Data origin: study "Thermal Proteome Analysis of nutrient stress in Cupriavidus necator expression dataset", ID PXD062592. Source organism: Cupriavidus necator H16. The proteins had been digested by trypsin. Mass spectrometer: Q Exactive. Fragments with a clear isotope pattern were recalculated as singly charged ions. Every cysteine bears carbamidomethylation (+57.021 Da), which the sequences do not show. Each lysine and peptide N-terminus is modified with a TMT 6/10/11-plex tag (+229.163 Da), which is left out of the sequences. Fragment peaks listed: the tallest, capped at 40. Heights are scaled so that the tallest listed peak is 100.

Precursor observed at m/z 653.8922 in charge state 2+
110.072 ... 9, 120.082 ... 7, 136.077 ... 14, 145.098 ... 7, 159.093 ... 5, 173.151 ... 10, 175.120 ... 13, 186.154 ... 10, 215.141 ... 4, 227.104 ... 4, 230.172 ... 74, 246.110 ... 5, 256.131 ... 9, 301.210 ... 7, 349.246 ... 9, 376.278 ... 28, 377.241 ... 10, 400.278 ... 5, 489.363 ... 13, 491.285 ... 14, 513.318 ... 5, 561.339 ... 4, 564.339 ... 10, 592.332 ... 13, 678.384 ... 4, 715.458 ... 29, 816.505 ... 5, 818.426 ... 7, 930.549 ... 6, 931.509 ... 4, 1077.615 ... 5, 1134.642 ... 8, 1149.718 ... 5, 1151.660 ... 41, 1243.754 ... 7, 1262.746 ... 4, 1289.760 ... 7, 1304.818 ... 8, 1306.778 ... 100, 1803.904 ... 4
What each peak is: immonium F 120.082 | whole tag 230.172 | a1 349.246 | y1 376.278 | b1 377.241 | y2 489.363 | b2 491.285 | a3 564.339 | b3 592.332 | y4 715.458 | y5 816.505 | b5 818.426 | y6 930.549 | b6 931.509 | precursor 1306.778
Match: FNTPELK 0.98
Precursor error: +0.0 ppm | Intensity explained: 62% | Bond coverage: 5 of 6 | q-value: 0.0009 | Cleavage: one end was not made by the enzyme | Residues whose order the peaks leave open: P4-E5